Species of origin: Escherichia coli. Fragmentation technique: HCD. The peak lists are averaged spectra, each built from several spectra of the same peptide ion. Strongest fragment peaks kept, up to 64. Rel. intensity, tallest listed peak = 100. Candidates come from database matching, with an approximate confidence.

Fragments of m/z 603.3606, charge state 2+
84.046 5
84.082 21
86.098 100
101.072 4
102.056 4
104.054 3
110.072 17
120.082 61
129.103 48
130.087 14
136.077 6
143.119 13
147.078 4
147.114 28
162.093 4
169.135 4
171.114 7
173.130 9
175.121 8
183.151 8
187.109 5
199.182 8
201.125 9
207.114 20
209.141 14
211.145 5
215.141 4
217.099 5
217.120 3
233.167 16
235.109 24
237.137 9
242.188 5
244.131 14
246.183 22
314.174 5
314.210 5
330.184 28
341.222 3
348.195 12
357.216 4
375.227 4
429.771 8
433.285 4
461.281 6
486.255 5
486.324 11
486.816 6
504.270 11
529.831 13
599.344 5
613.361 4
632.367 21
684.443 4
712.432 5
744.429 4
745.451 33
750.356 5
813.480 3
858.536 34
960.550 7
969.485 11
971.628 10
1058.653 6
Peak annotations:
* 84.046 = immonium E-H2O
* 84.082 = immonium K-NH3
* 86.098 = immonium L/I
* 102.056 = immonium E
* 120.082 = immonium F
* 129.103 = y(1)-H2O+
* 130.087 = y(1)-NH3+
* 147.114 = y(1)+
* 173.130 = internal-SI-CO
* 201.125 = internal-SI
* 207.114 = a(2)+
* 217.099 = b(2)-H2O+
* 235.109 = b(2)+
* 242.188 = internal-LK
* 246.183 = y(2)+
* 314.210 = internal-SIL
* 330.184 = b(3)-H2O+
* 348.195 = b(3)+
* 357.216 = y(3)-H2O+
* 375.227 = y(3)+
* 429.771 = y(7)++
* 433.285 = a(4)+
* 461.281 = b(4)+
* 486.255 = y(4)-H2O+
* 504.270 = y(4)+
* 529.831 = y(9)++
* 632.367 = y(5)+
* 745.451 = y(6)+
* 858.536 = y(7)+
* 960.550 = b(8)+
* 971.628 = y(8)+
* 1058.653 = y(9)+
Peptide matches:
1) FSILLKEEVK (confident)
Mods: none
Explained intensity: 73%
From protein: Aspartate ammonia-lyase (aspA, P0AC38)
Residues: 207-216